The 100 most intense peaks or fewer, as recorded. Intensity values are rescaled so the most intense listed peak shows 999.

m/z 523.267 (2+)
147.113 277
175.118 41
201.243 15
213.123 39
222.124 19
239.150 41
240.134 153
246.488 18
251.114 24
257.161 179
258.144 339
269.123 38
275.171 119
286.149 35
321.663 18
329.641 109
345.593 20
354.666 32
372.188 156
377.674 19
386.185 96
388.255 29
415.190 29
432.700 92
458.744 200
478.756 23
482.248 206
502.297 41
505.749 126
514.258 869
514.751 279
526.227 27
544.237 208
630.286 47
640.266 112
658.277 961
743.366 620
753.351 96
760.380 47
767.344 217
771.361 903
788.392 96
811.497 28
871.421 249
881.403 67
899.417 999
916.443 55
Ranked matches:
* EREENLQK	high, 99%
Monoisotopic mass: 1044.5200 Da
Share of listed intensity explained: 83%
Backbone bonds with an ion: 7 of 7
Precursor neutral mass: 1044.519 Da
Order taken from the database: none
Ions assigned: 147.11 [y_1], 275.17 [y_2], 388.26 [y_3], 502.30 [y_4], 760.38 [y_6], 458.74 [y_7^2], 286.15 [b_2], 415.19 [b_3], 544.24 [b_4], 658.28 [b_5], 329.64 [b_5^2], 771.36 [b_6], 386.19 [b_6^2], 899.42 [b_7], 257.16 [y_2-H2O], 258.14 [y_2-NH3], 269.12 [b_2-NH3], 526.23 [b_4-H2O], 640.27 [b_5-H2O], 753.35 [b_6-H2O], 377.67 [b_6-NH3^2], 881.40 [b_7-H2O], 630.29 [a_5], 743.37 [a_6], 871.42 [a_7], 514.26 [precursor-H2O^2], 514.75 [precursor-NH3^2]

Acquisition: Sample organism: Arabidopsis thaliana. Peptides were generated by digestion with trypsin.